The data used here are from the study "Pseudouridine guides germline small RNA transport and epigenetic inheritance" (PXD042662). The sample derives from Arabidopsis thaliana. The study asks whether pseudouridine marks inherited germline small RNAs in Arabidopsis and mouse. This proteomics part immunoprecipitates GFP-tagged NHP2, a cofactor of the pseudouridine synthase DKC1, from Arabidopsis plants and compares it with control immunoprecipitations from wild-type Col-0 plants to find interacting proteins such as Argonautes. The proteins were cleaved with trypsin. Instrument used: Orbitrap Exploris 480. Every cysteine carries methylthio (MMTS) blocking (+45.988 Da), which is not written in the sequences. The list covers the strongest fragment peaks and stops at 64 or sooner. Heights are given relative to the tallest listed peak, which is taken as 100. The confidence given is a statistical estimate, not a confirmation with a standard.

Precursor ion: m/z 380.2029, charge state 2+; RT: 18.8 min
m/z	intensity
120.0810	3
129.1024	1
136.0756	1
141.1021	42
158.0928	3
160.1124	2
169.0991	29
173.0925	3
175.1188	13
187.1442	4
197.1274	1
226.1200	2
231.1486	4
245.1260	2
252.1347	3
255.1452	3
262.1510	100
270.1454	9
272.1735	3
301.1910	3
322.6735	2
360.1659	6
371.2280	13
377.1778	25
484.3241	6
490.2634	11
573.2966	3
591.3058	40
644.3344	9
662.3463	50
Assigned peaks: 490.2634: y4, 591.3058: y5 +T, 662.3463: y6 +A, 169.0991: b2 +PA, 270.1454: b3 +T, 129.1024: y1-H2O, 573.2966: y5-H2O, 644.3344: y6-H2O, 322.6735: y6-H2O++, 252.1347: b3-H2O, 141.1021: a2, 173.0925: int(AT)
Suggested sequence: PATQSQK
Certainty: 0.90
Modifications: none | Formula: C31H54N10O12 | Calculated mass: 758.3923 Da | Matched intensity: 51%